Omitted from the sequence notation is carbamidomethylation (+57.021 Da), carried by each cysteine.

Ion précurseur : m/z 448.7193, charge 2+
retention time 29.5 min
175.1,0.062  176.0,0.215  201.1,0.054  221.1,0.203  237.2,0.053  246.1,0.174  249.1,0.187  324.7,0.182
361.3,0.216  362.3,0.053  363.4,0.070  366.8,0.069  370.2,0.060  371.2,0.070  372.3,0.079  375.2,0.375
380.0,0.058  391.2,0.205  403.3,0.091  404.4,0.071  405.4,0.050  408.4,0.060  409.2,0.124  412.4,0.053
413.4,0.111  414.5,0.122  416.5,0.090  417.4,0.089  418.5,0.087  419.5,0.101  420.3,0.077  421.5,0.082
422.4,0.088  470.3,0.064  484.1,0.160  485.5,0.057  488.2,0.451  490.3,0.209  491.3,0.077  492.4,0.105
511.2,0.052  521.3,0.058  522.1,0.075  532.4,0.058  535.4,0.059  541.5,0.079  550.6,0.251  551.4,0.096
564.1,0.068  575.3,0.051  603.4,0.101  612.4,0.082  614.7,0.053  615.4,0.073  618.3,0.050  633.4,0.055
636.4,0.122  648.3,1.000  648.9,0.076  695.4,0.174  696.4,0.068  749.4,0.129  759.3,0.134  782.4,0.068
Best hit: FTCIEAR
Confidence: near certain, 99%
Also possible: nothing close
Error: +2.1 ppm
Measured neutral mass: 895.424 Da
Stretches of unproven order: none
Peaks accounted for:
175.1,y1
246.1,y2
375.2,y3
488.2,y4
648.3,y5
324.7,y5²⁺
749.4,y6
249.1,b2
409.2,b3
470.3,y4-H2O
391.2,b3-H2O
221.1,a2

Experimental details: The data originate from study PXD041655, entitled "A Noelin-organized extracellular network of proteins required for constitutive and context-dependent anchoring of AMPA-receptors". Species in the dataset: Mus musculus and Rattus norvegicus. Conditions of this sample: method: Orbitrap Elite, nanoLC-MS/MS, CID top-10, positive; genotype: Noelin-1 knockout; treatment: affinity purification with anti-Noelin-1 antibody (commercial). The digesting enzyme was trypsin. Fragmented using CID. Fragments were measured at unit resolution, so match them within 0.5 m/z.